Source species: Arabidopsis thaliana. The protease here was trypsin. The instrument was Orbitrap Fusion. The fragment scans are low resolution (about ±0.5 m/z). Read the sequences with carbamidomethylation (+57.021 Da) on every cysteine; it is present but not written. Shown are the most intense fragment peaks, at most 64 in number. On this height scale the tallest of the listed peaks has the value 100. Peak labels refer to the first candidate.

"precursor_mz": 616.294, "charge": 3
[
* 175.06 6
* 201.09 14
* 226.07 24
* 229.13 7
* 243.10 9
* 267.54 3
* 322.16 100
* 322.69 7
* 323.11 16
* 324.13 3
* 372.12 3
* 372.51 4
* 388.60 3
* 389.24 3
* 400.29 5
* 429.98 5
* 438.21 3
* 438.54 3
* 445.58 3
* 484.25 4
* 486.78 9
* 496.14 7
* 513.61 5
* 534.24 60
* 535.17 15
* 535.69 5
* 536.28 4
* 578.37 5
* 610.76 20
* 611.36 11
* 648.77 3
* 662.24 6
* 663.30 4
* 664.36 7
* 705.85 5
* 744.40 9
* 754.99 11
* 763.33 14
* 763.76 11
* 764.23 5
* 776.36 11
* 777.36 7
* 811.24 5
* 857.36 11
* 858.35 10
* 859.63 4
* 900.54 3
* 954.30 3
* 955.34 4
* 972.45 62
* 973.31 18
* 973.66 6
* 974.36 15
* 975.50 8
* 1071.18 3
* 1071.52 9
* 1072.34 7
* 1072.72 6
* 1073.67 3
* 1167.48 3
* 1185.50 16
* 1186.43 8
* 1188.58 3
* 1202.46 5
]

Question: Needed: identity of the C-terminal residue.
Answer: Arginine, symbol R.

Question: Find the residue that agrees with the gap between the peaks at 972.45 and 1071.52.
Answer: A residue mass of 99.07, that of valine (V), matches the observed gap of 99.07.

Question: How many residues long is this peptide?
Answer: 15 residues.

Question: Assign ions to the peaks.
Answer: y1 175.06; y2 322.16; y4 534.24; y6 776.36; y7++ 438.21; y10++ 610.76; b2 229.13; b7 857.36; b8 972.45; b9 1071.52; b10 1185.50; b12++ 705.85; b13++ 763.33; b8-NH3 955.34; b10-H2O 1167.48; a2 201.09; b8++ or y8-H2O++ 486.78; y4 M+1 535.17; y6 M+1 777.36; b8 M+1 973.31; b9 M+1 1072.34; b10 M+1 1186.43

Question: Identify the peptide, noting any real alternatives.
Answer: DLQRNDDDVNKPDFR
How sure: 0.99